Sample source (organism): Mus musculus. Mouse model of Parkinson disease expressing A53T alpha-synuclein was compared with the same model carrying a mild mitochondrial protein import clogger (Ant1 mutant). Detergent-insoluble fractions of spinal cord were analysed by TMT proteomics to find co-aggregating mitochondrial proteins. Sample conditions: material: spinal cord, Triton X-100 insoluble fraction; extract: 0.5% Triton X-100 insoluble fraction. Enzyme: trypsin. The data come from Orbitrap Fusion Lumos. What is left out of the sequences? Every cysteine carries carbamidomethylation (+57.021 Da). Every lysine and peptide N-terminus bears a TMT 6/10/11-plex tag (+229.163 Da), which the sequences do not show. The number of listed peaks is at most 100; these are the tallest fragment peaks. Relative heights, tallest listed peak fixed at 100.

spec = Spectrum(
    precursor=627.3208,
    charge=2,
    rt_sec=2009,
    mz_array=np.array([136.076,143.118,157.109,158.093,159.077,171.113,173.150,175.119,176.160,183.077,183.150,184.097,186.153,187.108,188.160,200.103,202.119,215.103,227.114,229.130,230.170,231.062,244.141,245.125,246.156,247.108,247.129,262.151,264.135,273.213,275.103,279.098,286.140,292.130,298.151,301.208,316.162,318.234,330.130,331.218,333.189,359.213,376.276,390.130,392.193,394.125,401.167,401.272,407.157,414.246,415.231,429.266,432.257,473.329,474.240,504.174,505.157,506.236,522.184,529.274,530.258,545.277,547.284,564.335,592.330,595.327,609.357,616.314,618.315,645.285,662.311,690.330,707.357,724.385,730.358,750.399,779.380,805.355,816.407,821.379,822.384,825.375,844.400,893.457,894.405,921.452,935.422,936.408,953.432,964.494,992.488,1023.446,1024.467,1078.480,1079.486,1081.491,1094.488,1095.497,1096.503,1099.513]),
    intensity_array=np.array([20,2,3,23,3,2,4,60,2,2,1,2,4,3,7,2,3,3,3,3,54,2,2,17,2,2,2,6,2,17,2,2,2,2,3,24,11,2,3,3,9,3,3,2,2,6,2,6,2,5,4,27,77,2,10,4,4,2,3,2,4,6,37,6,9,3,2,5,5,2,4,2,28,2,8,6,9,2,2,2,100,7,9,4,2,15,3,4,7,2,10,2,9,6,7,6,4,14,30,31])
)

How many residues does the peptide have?
9 residues in total.

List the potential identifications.
AQYDDVASR
Probability correct: 99%

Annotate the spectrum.
y1: 175.119
y2: 262.151
y3: 333.189
y4: 432.257
y5: 547.284
y6: 662.311
y7: 825.375
y8: 953.432
b1: 301.208
b2: 429.266
b3: 592.330
b4: 707.357
b5: 822.384
b6: 921.452
b7: 992.488
y1-H2O: 157.109
y1-NH3: 158.093
y2-H2O: 244.141
y2-NH3: 245.125
y3-NH3: 316.162
y4-H2O: 414.246
y4-NH3: 415.231
y5-H2O: 529.274
y5-NH3: 530.258
y6-NH3: 645.285
y8-H2O: 935.422
y8-NH3: 936.408
b4-NH3: 690.330
b5-NH3: 805.355
a1: 273.213
a2: 401.272
a3: 564.335
a6: 893.457
a7: 964.494
p-H2O 2+: 618.315
int VA-CO: 143.118
int AS: 159.077
int VA: 171.113
int DV-CO: 187.108
int DV: 215.103
int DD: 231.062
int QY-CO: 264.135
int YD: 279.098
int DVA: 286.140
int QY: 292.130
int DDV: 330.130
int YDD: 394.125
int DDVA: 401.167
int QYD: 407.157
int QYDD: 522.184
Imm-Y: 136.076
cleaved tag: 230.170
Probably mixed in: EDAANNYAR/2 at m/z 626.81, with y2 246.156, b2 474.240, b3 545.277, b4 616.314, b5 730.358, y7 779.380, b6 844.400, y8 894.405